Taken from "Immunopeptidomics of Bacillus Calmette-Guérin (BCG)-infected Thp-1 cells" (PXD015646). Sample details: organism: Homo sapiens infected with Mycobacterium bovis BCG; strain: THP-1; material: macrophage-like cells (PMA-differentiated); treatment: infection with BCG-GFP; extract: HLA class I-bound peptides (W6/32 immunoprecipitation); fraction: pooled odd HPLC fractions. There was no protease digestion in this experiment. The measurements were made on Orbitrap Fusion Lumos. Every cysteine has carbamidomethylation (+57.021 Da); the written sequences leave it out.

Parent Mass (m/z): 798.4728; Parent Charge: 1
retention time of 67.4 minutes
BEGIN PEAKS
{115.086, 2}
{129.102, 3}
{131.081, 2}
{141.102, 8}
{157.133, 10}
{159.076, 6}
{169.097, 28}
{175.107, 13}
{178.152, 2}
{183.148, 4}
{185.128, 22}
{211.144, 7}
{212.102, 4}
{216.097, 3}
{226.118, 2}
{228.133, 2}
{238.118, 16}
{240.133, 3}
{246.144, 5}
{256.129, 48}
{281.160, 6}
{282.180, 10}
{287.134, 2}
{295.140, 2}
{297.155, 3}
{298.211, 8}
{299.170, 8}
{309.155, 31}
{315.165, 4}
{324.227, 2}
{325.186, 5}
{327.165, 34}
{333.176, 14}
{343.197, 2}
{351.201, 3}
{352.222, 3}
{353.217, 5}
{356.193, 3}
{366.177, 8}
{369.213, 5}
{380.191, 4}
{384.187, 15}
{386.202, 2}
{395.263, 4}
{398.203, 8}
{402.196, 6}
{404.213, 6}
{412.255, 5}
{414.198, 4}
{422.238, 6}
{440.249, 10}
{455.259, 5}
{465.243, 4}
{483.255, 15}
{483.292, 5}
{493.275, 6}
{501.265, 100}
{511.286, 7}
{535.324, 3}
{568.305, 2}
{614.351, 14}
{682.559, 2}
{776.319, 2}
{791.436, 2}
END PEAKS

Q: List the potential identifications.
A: ALLPASAGV, probability 0.98

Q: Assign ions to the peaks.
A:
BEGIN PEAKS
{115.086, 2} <unassigned>
{129.102, 3} <unassigned>
{131.081, 2} <unassigned>
{141.102, 8} <unassigned>
{157.133, 10} <a2>
{159.076, 6} <unassigned>
{169.097, 28} <unassigned>
{175.107, 13} <y2>
{178.152, 2} <unassigned>
{183.148, 4} <unassigned>
{185.128, 22} <b2>
{211.144, 7} <unassigned>
{212.102, 4} <unassigned>
{216.097, 3} <internal-SAG>
{226.118, 2} <unassigned>
{228.133, 2} <y3-H2O>
{238.118, 16} <internal-PAS-H2O>
{240.133, 3} <unassigned>
{246.144, 5} <y3>
{256.129, 48} <internal-PAS>
{281.160, 6} <unassigned>
{282.180, 10} <internal-LPA>
{287.134, 2} <internal-ASAG>
{295.140, 2} <unassigned>
{297.155, 3} <unassigned>
{298.211, 8} <b3>
{299.170, 8} <unassigned>
{309.155, 31} <unassigned>
{315.165, 4} <y4-H2O>
{324.227, 2} <internal-LLP>
{325.186, 5} <unassigned>
{327.165, 34} <internal-PASA>
{333.176, 14} <y4>
{343.197, 2} <unassigned>
{351.201, 3} <unassigned>
{352.222, 3} <unassigned>
{353.217, 5} <unassigned>
{356.193, 3} <unassigned>
{366.177, 8} <unassigned>
{369.213, 5} <internal-LPAS>
{380.191, 4} <unassigned>
{384.187, 15} <internal-PASAG>
{386.202, 2} <y5-H2O>
{395.263, 4} <b4>
{398.203, 8} <unassigned>
{402.196, 6} <unassigned>
{404.213, 6} <y5>
{412.255, 5} <unassigned>
{414.198, 4} <unassigned>
{422.238, 6} <unassigned>
{440.249, 10} <unassigned>
{455.259, 5} <unassigned>
{465.243, 4} <unassigned>
{483.255, 15} <y6-H2O>
{483.292, 5} <unassigned>
{493.275, 6} <unassigned>
{501.265, 100} <y6>
{511.286, 7} <unassigned>
{535.324, 3} <b6-H2O>
{568.305, 2} <unassigned>
{614.351, 14} <y7>
{682.559, 2} <unassigned>
{776.319, 2} <unassigned>
{791.436, 2} <unassigned>
END PEAKS